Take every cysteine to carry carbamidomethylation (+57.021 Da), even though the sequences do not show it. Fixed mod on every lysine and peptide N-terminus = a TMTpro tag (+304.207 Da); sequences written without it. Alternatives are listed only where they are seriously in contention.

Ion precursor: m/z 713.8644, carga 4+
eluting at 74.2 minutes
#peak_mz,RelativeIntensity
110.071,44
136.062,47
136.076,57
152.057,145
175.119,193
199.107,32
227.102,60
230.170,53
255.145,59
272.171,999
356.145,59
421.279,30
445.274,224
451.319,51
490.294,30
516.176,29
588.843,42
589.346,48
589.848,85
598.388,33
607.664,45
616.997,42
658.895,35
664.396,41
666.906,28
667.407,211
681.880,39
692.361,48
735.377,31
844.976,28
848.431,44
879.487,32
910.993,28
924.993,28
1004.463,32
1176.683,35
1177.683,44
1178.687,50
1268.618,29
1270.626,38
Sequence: VRKPEDPEECPEEVYDPR - 0.90
Modifications: only the fixed ones | Elemental formula: C111[13C]14H196N28[15N]4O41S | Monoisotopic mass: 2851.4308 Da | Precursor error: -0.8 ppm | Share of listed intensity explained: 67% | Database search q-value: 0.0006 | Protein match: PSME3-interacting protein (PSME3IP1, Q9GZU8) | Protein's organism: Homo sapiens | Observed mass: 2851.428 Da
Ion assignments: 175.119: y1, 272.171: y2, 1004.463: y8, 667.407: b6^2+, 445.274: b6^3+, 844.976: b9^2+, 924.993: b10^2+, 616.997: b10^3+, 692.361: b12^3+, 735.377: b13^3+, 255.145: y2-17, 658.895: b6-17^2+, 199.107: int. PE-28, 227.102: int. PE, 356.145: int. PEE, 516.176: int. PEEC, 136.076: Imm-Y

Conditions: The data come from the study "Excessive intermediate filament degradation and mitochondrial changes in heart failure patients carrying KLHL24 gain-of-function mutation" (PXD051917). Organism of origin: Homo sapiens. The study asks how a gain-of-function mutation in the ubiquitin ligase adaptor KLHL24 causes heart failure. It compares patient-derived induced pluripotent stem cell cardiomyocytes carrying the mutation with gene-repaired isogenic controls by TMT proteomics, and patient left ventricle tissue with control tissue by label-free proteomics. The protein sample was treated with trypsin for digestion. Instrument = Orbitrap Exploris 480; fragmentation = HCD.